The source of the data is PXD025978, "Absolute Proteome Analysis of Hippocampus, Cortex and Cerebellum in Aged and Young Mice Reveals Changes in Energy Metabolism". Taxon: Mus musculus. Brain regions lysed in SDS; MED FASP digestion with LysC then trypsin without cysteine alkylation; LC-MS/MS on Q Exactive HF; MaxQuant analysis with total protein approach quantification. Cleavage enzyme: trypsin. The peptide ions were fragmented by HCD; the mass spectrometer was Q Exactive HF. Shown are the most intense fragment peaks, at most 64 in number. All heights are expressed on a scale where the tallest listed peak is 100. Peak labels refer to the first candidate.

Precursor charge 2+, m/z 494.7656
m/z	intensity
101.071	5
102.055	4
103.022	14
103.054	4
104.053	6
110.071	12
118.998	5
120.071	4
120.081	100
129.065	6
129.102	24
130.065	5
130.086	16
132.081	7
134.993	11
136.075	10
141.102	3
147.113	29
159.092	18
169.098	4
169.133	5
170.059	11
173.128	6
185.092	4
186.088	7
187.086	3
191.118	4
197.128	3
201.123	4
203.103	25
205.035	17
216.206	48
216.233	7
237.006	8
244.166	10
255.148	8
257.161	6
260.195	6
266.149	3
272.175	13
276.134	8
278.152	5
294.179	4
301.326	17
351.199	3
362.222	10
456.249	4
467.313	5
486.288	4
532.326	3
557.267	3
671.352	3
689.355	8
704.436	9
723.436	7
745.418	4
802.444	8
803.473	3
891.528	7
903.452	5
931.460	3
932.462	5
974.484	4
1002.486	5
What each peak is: y1 +K = 147.113; y5 = 689.355; y6 +I = 802.444; b4 = 557.267; y1-H2O = 129.102; y1-NH3 = 130.086; y5-H2O = 671.352; a2 = 272.175; immonium Q = 101.071; immonium E = 102.055; immonium W = 159.092
Best match: WIEQWVK
P(correct): 0.98
Modified residues: none
Elemental formula: C49H69N11O11
Monoisotopic mass: 987.5178 Da
Precursor error: -1.2 ppm
Bond coverage: 4 of 6
Protein match: Adenylate kinase isoenzyme 6 (Ak6, Q8VCP8)
Protein's organism: Mus musculus
Neutral mass: 987.517 Da
Residues whose order the peaks leave open: E3-Q4, W5-V6